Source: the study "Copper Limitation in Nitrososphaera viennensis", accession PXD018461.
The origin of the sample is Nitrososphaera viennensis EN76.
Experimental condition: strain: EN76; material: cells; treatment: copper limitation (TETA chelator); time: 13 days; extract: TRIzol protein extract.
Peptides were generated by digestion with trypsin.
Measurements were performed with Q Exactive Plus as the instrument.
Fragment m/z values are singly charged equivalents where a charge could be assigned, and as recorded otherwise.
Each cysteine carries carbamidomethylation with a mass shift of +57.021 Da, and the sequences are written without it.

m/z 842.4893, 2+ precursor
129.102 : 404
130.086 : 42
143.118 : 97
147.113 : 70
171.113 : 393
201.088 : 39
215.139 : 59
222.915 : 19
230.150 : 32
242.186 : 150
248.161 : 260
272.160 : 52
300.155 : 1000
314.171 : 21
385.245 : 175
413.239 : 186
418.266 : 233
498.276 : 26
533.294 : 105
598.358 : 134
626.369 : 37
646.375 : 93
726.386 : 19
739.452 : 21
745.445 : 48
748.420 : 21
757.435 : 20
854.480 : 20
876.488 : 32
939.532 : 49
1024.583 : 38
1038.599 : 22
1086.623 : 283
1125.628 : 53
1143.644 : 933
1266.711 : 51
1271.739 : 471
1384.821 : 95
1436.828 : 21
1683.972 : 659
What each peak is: 147.113 y1 +K | 248.161 y2 +T | 418.266 y4 +GI | 533.294 y5 +D | 646.375 y6 +I | 745.445 y7 +V | 876.488 y8 +M | 1086.623 y10 +PL | 1143.644 y11 +G | 1271.739 y12 +K | 1384.821 y13 +I | 757.435 y14(2+) +E | 171.113 b2 +VA | 300.155 b3 +E | 413.239 b4 +I | 598.358 b6 +KG | 939.532 b9 +PLM | 1038.599 b10 +V | 1266.711 b12 +ID | 1436.828 b14 +GI | 129.102 y1-18 | 130.086 y1-17 | 230.150 y2-18 | 1125.628 y11-18 | 143.118 a2 | 272.160 a3 | 385.245 a4 | 1683.972 precursor | 201.088 internal AE | 215.139 internal IT | 242.186 internal IK | 314.171 internal AEI
Interpretation: VAEIKGPLMVIDGITK
Match confidence: 0.99
Also possible: -
Modified residues: none
Elemental formula: C76H134N18O22S
Theoretical neutral mass: 1682.9641 Da
Precursor error: -0.0 ppm
Matched intensity: 97%
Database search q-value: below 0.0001
From protein: A-type ATP synthase subunit B (atpB, A0A060HSU8)
Position in protein: 13-28